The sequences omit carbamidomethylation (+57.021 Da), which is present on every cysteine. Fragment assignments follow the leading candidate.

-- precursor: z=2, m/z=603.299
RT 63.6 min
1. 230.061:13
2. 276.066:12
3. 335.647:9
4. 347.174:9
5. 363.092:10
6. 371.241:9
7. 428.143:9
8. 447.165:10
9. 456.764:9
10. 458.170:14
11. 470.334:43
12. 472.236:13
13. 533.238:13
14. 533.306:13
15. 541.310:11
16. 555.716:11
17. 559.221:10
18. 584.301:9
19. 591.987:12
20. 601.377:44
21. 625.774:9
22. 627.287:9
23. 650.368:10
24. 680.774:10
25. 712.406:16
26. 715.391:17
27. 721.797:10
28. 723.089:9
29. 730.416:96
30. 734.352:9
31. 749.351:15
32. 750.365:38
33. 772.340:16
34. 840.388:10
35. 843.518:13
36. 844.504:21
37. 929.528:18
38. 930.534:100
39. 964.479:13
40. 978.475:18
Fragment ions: 470.334 (y4); 601.377 (y5 +M); 730.416 (y6 +E); 930.534 (y8 +SI); 276.066 (b2 +DC); 712.406 (y6-H2O); 456.764 (y8-H2O++); 458.170 (b4-H2O)
Possible identities:
- DCSIEMPILK | 0.99
Elemental formula: C51H88N12O17S2 | Monoisotopic mass: 1204.5832 Da | Explained intensity: 45% | Cleavages seen: 4 of 9 | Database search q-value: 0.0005 | Order taken from the database: D1-C2, S3-I4, P7-K10

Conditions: This sample is of Adineta vaga origin. Recorded for this sample: material: whole animal soluble protein extract. Cleaved with trypsin. The mass spectrometer used for acquisition was timsTOF Pro.